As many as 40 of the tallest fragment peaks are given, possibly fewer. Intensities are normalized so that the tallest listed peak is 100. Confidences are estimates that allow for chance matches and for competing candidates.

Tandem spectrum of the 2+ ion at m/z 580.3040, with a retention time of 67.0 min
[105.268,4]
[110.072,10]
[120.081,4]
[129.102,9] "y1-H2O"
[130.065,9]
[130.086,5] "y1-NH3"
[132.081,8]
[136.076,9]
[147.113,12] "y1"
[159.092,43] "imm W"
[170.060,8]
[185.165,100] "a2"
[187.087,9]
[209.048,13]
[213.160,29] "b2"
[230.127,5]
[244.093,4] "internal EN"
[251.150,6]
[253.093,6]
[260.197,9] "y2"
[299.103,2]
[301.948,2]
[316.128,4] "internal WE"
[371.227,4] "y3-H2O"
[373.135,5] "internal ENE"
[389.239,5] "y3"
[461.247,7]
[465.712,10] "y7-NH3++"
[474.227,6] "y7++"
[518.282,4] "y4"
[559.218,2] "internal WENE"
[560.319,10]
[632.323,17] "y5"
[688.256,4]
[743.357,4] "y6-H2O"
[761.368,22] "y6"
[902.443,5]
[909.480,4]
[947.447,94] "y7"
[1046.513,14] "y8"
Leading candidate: IVWENEELK
ID confidence: confident
Modified residues: none | Elemental formula: C53H82N12O17 | Precursor mass error: +1.2 ppm | Bond coverage: 8 of 8 | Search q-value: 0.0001 | Measured neutral mass: 1158.593 Da | Order not shown by the fragments: none

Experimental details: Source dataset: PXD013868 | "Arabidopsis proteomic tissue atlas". Organism of origin: Arabidopsis thaliana. Recorded for this sample: strain: Columbia-0; genotype: wild type. Enzyme: trypsin. Mass spectrometer Q Exactive HF, fragmentation HCD.